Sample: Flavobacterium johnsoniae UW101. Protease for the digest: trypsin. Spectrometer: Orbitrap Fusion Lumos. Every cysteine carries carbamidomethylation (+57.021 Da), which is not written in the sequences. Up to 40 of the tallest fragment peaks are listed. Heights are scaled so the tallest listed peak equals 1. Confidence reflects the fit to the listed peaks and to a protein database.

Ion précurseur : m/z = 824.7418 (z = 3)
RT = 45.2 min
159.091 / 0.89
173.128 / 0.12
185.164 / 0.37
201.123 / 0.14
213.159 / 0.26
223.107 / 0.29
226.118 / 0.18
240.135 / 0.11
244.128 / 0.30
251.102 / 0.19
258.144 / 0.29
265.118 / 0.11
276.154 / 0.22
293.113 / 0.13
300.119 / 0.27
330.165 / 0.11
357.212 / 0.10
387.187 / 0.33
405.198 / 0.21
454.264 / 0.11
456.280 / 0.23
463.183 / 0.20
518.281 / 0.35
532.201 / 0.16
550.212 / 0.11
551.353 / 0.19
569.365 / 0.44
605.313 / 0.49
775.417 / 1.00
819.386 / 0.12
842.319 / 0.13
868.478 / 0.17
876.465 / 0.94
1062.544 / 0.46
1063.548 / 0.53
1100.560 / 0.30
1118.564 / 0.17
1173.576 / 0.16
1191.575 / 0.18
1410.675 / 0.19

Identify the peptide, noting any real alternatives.
VLDKLPSDYSYEWTGLSLEEK
Estimated probability: 0.99

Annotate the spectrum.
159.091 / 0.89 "immonium W"
173.128 / 0.12 "int. LS-CO"
185.164 / 0.37 "a2"
201.123 / 0.14 "int. LS"
213.159 / 0.26 "b2"
223.107 / 0.29 "int. YS-CO"
226.118 / 0.18 "unknown"
240.135 / 0.11 "unknown"
244.128 / 0.30 "int. DK"
251.102 / 0.19 "int. YS"
258.144 / 0.29 "y2-H2O"
265.118 / 0.11 "int. YE-CO"
276.154 / 0.22 "y2"
293.113 / 0.13 "int. YE"
300.119 / 0.27 "int. PSD"
330.165 / 0.11 "int. SLE"
357.212 / 0.10 "int. LDK"
387.187 / 0.33 "y3-H2O"
405.198 / 0.21 "y3"
454.264 / 0.11 "int. DKLP"
456.280 / 0.23 "b4"
463.183 / 0.20 "int. PSDY"
518.281 / 0.35 "y4"
532.201 / 0.16 "unknown"
550.212 / 0.11 "int. PSDYS"
551.353 / 0.19 "b5-H2O"
569.365 / 0.44 "b5"
605.313 / 0.49 "y5"
775.417 / 1.00 "y7"
819.386 / 0.12 "unknown"
842.319 / 0.13 "unknown"
868.478 / 0.17 "b8"
876.465 / 0.94 "y8"
1062.544 / 0.46 "y9"
1063.548 / 0.53 "y9 M+1"
1100.560 / 0.30 "b10-H2O"
1118.564 / 0.17 "b10"
1173.576 / 0.16 "y10-H2O"
1191.575 / 0.18 "unknown"
1410.675 / 0.19 "b12"

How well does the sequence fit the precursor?
Since the calculated m/z is 824.7442, the error works out to -2.9 ppm.

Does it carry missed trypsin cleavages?
The count is 1, after K4.

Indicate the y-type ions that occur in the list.
y2, y3, y4, y5, y7, y8 and y9.